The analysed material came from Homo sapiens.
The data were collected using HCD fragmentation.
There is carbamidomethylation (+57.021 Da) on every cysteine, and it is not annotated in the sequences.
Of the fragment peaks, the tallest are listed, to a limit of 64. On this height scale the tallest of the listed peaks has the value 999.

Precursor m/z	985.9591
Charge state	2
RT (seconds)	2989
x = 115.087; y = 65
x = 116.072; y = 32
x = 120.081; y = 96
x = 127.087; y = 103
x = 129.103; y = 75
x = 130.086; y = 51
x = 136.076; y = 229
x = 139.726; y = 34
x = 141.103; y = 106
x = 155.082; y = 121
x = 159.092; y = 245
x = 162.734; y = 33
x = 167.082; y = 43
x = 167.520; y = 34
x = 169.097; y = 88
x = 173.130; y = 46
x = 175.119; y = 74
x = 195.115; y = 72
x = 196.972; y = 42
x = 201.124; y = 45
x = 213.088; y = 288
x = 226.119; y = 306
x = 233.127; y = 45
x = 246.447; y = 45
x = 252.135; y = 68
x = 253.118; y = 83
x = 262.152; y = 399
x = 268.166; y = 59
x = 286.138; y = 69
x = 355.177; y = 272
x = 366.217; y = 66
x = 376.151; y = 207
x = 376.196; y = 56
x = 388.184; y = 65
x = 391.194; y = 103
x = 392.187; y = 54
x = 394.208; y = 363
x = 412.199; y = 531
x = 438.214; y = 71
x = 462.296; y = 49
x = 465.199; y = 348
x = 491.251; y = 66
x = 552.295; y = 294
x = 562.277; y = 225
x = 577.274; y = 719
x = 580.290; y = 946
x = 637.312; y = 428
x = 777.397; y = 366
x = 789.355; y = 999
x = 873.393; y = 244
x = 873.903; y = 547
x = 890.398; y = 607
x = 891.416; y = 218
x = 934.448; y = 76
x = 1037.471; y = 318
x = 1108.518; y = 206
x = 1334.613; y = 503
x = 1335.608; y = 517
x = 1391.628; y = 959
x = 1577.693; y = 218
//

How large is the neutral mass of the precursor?
That works out to 1969.904 Da: (m/z − 1.00728) × 2.

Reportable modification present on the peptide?
No, none to report.

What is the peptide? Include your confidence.
GPAPAWGPEAFTPDWESR
Match confidence: near certain

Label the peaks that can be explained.
ion	m/z
Imm-F	120.08
a2+	127.09
internal PA-CO	141.10
b2+	155.08
Imm-W	159.09
internal PA	169.10
y1+	175.12
internal PD	213.09
b3+	226.12
y2+	262.15
internal PAW	355.18
a5+	366.22
b5-H2O+	376.20
y3+	391.19
b5+	394.21
internal PAWG	412.20
a6+	552.30
b6-H2O+	562.28
y4+	577.27
b6+	580.29
b7+	637.31
y6+	789.36
y15++	873.39
y7+	890.40
b10+	934.45
y8+	1037.47
y9+	1108.52
y11+	1334.61
y11+ M+1	1335.61
y12+	1391.63
y13+	1577.69